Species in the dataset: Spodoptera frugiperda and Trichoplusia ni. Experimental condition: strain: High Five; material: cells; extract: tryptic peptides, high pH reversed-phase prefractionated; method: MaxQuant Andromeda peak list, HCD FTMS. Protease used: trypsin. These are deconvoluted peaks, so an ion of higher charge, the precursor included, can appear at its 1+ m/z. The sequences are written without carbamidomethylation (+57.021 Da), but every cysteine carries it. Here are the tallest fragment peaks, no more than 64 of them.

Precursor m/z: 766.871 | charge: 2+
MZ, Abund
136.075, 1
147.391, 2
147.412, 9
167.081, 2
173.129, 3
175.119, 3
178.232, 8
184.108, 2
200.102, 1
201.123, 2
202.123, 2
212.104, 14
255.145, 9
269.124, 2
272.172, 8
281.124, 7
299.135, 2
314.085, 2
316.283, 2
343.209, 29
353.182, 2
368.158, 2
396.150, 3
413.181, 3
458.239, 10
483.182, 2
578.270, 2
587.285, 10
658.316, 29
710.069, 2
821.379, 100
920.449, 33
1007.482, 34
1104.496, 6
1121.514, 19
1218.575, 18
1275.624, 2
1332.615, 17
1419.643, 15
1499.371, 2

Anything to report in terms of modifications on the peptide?
No reportable modification.

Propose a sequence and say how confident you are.
ISGGPNSVYAEDAPR
How sure: 0.99

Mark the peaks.
y1 (175.119), y2 (272.172), y3 (343.209), y4 (458.239), y5 (587.285), y6 (658.316), y7 (821.379), y8 (920.449), y9 (1007.482), y10 (1121.514), y11 (1218.575), y13 (1332.615), y14 (1419.643), b2 (201.123), y2-NH3 (255.145), y10-NH3 (1104.496), a2 (173.129), int(PN-CO) (184.108), int(PN) (212.104), int(GPN) (269.124), int(PNS-H2O) (281.124), int(PNS) (299.135), imm(Y) (136.075)